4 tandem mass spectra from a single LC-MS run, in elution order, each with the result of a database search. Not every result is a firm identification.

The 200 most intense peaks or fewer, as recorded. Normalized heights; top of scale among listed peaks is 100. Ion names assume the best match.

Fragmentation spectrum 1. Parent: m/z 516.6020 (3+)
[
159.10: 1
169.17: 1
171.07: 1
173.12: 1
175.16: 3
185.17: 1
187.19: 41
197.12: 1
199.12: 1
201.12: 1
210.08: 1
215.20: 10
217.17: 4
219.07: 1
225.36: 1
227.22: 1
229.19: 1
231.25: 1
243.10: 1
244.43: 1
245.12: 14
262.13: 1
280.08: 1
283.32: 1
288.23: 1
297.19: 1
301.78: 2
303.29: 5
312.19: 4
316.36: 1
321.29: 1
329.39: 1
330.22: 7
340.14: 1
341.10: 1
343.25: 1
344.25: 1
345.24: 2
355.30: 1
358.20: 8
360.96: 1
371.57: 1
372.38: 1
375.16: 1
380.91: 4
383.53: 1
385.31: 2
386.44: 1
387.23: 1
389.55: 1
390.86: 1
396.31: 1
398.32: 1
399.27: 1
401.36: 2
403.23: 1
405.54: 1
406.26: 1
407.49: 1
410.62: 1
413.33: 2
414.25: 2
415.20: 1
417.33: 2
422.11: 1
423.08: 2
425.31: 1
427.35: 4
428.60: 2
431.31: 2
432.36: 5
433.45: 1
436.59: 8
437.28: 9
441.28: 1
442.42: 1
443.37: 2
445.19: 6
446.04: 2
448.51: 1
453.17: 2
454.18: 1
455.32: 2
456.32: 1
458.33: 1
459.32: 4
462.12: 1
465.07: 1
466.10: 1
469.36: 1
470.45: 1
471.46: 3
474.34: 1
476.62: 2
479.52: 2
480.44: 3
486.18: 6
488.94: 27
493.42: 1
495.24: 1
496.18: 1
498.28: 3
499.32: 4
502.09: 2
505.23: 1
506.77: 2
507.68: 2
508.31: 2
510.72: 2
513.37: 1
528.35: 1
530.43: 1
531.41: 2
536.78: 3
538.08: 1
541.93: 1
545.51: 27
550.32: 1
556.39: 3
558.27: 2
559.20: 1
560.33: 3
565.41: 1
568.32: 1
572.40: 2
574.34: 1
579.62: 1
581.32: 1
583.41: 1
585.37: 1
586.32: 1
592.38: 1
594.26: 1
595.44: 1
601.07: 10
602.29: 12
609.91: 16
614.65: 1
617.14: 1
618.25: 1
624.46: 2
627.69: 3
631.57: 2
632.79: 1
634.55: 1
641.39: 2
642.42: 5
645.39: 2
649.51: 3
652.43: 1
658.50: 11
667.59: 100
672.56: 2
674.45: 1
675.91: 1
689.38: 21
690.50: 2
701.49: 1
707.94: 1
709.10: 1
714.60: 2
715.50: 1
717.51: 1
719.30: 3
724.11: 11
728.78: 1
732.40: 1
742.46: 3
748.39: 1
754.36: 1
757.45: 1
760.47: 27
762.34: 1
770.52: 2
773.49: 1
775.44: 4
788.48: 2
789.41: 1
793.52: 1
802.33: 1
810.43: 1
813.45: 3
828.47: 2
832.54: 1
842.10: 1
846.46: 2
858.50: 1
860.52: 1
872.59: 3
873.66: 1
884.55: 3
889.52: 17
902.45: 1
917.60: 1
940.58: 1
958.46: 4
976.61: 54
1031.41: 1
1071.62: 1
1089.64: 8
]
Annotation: none made
Proposed peptide: no reliable match

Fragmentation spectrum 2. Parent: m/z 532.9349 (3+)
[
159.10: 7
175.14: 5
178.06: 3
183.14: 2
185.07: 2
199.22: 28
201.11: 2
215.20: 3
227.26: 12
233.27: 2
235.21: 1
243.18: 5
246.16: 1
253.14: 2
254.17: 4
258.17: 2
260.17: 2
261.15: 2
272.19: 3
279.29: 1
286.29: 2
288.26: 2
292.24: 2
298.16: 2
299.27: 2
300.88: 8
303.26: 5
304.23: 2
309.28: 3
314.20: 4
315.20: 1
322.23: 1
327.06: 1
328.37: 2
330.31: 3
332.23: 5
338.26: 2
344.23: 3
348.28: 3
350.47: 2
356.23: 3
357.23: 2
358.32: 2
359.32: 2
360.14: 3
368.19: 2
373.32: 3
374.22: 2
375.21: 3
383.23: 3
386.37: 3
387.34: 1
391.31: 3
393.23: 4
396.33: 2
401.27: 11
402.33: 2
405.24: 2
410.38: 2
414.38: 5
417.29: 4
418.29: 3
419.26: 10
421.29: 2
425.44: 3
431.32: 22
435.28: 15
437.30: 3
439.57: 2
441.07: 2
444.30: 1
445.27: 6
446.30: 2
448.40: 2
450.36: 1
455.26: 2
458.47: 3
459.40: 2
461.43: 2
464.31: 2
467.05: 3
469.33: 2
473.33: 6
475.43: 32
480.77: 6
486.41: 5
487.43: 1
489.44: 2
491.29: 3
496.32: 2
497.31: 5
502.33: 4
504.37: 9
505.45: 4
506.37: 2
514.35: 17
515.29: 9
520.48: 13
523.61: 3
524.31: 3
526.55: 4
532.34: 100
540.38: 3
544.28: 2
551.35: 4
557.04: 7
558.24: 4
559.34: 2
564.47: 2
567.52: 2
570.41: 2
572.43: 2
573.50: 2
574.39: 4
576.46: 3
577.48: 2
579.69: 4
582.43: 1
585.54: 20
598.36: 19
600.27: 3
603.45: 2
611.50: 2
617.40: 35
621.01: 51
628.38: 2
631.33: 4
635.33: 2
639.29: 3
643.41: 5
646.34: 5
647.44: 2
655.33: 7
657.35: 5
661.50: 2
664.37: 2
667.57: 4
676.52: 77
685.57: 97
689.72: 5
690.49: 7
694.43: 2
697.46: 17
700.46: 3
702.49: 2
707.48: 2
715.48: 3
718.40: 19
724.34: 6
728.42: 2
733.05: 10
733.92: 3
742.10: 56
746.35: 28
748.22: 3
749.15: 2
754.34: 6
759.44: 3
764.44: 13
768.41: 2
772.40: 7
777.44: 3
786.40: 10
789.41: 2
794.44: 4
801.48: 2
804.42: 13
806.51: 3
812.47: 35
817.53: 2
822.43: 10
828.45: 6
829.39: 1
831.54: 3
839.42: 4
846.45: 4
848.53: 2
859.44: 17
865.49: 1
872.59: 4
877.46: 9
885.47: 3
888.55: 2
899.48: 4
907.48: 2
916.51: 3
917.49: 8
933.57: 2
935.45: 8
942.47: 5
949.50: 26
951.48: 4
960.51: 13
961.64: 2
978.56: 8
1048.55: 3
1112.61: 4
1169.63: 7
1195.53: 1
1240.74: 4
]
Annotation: 175.14 -> y1 +R, 435.28 -> y3 +PY, 598.36 -> y4 +Y, 697.46 -> y5 +V, 812.47 -> y6 +D, 949.50 -> y7 +H, 475.43 -> y7²⁺, 1112.61 -> y8 +Y, 1169.63 -> y9 +G, 585.54 -> y9²⁺, 621.01 -> y10²⁺ +A, 685.57 -> y11²⁺ +E, 742.10 -> y12²⁺ +L, 227.26 -> b2 +LL, 356.23 -> b3 +E, 899.48 -> b8, 676.52 -> y11-H2O²⁺, 733.05 -> y12-H2O²⁺, 199.22 -> a2
Proposed peptide: LLEAGYHDVYPYR with an M+1 precursor - 0.99
Explained intensity: 38%

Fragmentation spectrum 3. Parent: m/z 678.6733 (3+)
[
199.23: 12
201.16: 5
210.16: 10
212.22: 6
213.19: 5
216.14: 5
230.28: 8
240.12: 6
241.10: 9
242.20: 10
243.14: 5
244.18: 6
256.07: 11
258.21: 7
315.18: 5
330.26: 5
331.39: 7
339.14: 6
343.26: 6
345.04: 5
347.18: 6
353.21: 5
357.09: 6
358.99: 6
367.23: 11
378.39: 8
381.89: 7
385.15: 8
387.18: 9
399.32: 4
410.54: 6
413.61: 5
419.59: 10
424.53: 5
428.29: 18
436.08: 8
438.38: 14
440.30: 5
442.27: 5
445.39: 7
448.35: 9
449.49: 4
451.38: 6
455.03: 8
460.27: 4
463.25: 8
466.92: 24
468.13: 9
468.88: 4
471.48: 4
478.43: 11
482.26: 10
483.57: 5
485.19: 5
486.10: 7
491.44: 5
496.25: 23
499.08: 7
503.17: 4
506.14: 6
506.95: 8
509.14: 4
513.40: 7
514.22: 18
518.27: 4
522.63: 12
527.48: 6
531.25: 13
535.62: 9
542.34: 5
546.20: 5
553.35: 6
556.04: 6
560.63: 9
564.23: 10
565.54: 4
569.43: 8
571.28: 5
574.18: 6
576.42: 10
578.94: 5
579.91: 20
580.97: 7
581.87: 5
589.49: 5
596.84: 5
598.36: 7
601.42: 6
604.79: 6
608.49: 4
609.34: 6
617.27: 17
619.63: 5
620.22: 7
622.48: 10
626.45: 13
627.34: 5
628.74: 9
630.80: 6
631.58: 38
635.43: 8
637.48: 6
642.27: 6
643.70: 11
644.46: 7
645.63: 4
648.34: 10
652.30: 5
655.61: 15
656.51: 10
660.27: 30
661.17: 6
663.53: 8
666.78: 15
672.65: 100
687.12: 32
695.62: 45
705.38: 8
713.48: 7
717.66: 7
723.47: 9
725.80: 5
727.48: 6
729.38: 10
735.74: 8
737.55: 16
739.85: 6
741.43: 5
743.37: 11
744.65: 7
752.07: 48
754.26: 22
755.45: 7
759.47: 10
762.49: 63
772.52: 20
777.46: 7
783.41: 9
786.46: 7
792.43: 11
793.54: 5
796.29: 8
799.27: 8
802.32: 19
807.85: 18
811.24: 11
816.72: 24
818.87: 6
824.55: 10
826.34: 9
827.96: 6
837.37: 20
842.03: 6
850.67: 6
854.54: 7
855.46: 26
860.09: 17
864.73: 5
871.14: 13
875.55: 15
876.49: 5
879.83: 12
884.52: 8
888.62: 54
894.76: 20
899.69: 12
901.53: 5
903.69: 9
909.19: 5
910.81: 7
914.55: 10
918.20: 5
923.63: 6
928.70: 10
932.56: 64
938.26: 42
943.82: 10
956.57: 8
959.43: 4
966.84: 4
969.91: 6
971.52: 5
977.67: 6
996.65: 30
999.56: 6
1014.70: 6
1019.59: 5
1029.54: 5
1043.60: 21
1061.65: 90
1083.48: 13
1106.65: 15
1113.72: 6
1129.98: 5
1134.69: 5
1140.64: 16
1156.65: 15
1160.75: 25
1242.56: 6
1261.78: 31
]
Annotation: 448.35 -> y4, 576.42 -> y5 +K, 705.38 -> y6 +E, 762.49 -> y7 +G, 875.55 -> y8 +I, 438.38 -> y8²⁺, 932.56 -> y9 +G, 466.92 -> y9²⁺, 1061.65 -> y10 +E, 1160.75 -> y11 +V, 1261.78 -> y12 +T, 631.58 -> y12²⁺, 695.62 -> y13²⁺ +Q, 752.07 -> y14²⁺ +L, 816.72 -> y15²⁺ +E, 860.09 -> y16²⁺ +S, 888.62 -> y17²⁺ +G, 315.18 -> b3 +QEG, 531.25 -> b5 +SE, 772.52 -> b7 +LQ, 579.91 -> b11²⁺, 729.38 -> b14²⁺ +IGE, 514.22 -> b5-NH3, 855.46 -> b8-H2O, 1140.64 -> b11-H2O, 672.65 -> parent-H2O³⁺, 876.49 -> y8 13C
Proposed peptide: QEGSELQTVEGIGEKTAEK with an M+1 precursor - 0.99
Explained intensity: 36%

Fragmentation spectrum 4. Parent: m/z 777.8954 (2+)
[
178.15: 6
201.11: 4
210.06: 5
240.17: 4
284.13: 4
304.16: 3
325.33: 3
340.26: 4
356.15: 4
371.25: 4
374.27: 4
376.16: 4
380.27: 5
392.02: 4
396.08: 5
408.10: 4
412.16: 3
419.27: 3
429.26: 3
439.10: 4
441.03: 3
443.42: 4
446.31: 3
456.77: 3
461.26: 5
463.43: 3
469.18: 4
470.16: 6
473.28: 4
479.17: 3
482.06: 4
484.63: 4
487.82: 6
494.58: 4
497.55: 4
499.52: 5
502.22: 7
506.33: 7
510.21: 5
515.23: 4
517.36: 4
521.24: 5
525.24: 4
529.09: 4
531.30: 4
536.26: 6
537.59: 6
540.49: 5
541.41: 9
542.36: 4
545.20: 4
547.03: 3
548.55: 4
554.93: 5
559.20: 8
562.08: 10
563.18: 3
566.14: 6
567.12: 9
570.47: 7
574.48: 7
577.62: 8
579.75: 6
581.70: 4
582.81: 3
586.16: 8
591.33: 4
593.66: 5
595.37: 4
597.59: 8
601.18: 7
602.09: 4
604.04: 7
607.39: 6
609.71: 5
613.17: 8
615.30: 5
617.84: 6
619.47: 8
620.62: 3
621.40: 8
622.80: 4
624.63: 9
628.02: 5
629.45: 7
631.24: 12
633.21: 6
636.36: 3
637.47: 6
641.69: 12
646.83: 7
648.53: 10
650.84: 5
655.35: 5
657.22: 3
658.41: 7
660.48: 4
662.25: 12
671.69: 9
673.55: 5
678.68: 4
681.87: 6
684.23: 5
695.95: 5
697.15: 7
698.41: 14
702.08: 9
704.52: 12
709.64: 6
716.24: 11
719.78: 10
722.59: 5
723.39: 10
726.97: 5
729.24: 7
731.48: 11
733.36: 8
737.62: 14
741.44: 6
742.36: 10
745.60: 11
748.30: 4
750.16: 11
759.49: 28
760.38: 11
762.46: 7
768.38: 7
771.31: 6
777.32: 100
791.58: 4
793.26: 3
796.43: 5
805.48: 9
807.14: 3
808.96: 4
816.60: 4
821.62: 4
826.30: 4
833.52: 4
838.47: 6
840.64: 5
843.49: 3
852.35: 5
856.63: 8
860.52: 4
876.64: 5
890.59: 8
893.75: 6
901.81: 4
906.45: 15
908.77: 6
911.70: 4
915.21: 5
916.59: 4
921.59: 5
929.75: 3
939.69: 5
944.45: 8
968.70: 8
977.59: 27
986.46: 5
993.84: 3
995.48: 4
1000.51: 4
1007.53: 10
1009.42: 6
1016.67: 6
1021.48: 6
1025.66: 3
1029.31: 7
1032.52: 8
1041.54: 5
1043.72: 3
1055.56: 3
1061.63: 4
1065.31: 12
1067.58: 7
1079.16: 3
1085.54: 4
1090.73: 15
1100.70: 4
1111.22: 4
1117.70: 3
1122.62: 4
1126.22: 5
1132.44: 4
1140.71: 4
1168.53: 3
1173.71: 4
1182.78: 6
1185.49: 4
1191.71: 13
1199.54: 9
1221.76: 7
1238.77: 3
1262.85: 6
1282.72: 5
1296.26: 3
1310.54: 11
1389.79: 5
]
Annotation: 506.33 -> y4, 621.40 -> y5 +D, 805.48 -> y7 +AL, 906.45 -> y8 +T, 977.59 -> y9 +A, 1090.73 -> y10 +L, 1191.71 -> y11 +T, 1262.85 -> y12 +A, 648.53 -> b7, 446.31 -> b5-H2O, 731.48 -> b8-H2O
Proposed peptide: GAYATLATALDETTR with an M+1 precursor - 0.99
Explained intensity: 10%

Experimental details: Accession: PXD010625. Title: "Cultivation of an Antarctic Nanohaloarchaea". Experimental condition: run type: fraction series; organism: Candidatus Nanohaloarchaeum antarcticus with Halorubrum lacusprofundi (enrichment co-culture); material: cells (whole cell protein extract); extract: SDS-PAGE gel slice, in-gel trypsin digest; fraction: gel slice 175-315 kDa. Proteolysis: trypsin. The mass spectrometer used for acquisition was Orbitrap Fusion Lumos. The fragment scans are low resolution (about ±0.5 m/z).